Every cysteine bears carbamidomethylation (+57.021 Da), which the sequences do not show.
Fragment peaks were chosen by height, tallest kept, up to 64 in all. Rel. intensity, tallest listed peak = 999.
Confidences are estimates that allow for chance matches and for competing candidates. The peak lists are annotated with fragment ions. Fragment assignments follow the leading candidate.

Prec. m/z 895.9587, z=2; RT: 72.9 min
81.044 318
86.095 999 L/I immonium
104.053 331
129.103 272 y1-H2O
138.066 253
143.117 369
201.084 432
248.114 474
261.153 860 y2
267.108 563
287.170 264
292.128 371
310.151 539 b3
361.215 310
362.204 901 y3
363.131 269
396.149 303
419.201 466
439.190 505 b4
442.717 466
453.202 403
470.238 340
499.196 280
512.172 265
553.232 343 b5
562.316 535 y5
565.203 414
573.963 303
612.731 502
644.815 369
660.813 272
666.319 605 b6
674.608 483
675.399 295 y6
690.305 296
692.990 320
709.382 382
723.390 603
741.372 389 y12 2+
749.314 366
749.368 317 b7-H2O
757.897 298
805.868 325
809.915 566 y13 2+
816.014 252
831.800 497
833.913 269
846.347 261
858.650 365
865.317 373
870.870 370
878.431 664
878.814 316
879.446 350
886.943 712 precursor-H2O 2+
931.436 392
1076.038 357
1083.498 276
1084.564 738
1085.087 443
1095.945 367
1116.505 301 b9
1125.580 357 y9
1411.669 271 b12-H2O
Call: ATHENITYWISITNK
Conf.: 99%
PTMs: none
Theoretical neutral mass: 1789.8999 Da
Mass error: +1.6 ppm

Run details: The sample derives from Haloferax mediterranei ATCC 33500. Conditions of this sample: strain: R-4 (ATCC 33500); material: membrane fraction (detergent micelles); genotype: wild type; treatment: anaerobic with 50 mM nitrate (denitrifying); time: 6 days anaerobic incubation; medium: 20% salt water with 0.5% yeast extract; extract: Triton X-100 solubilised membrane proteins; method: reversed-phase peptide LC, positive ESI QTOF, Auto MS/MS. The enzyme used for digestion was trypsin. Fragmentation mode: CID.